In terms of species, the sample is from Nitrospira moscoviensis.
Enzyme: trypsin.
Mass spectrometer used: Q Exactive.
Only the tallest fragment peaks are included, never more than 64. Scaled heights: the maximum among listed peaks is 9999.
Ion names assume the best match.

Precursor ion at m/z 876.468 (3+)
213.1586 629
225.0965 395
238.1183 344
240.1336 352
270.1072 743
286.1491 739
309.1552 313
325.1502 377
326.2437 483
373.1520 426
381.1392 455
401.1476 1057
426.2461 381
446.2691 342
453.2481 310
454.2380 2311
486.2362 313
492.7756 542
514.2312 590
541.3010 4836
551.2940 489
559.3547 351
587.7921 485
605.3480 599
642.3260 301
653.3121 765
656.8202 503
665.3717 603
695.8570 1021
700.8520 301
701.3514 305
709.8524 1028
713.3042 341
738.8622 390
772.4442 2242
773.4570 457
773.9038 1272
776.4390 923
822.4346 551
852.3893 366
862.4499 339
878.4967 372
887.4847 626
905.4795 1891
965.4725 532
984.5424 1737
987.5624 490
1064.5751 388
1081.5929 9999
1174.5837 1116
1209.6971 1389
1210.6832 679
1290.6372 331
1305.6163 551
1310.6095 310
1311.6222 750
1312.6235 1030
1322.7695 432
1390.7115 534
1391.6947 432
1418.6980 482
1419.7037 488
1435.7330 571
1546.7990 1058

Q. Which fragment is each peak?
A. int(VL) at 213.1586, int(PGD) at 270.1072, b2 at 286.1491, int(PGDM) at 401.1476, a4 at 426.2461, y4 at 446.2691, b8^2 at 453.2481, b4 at 454.2380, y9^2 at 492.7756, int(PGDMI) at 514.2312, y10^2 at 541.3010, b5 at 551.2940, y5 at 559.3547, b11^2 at 587.7921, y11^2 at 605.3480, int(PGDMIK) at 642.3260, b12^2 at 653.3121, b13-H2O^2 at 700.8520, b13-NH3^2 at 701.3514, b13^2 at 709.8524, b14^2 at 773.9038, b7 at 776.4390, b15^2 at 822.4346, b16-NH3^2 at 862.4499, y8 at 887.4847, b8 at 905.4795, y9 at 984.5424, y10-NH3 at 1064.5751, y10 at 1081.5929, b11 at 1174.5837, y11 at 1209.6971, b12 at 1305.6163, y12 at 1322.7695, a13 at 1390.7115, b13 at 1418.6980, b13 isotope at 1419.7037, b14 at 1546.7990

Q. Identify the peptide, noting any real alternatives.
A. REPAPPKEPGDMIKPPDNVLASLR
Confidence: near certain, 99%

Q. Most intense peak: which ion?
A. m/z 1081.5929, ion y10, the last 10 residues (PPDNVLASLR), charge 1+.

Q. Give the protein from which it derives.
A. Putative periplasmic serine endoprotease DegP-like (htrA, A0A0K2GGK4), residues 393 to 416.

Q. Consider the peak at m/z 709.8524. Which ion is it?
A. The peak at m/z 709.8524 is b13^2: the first 13 residues (REPAPPKEPGDMI), charge 2+.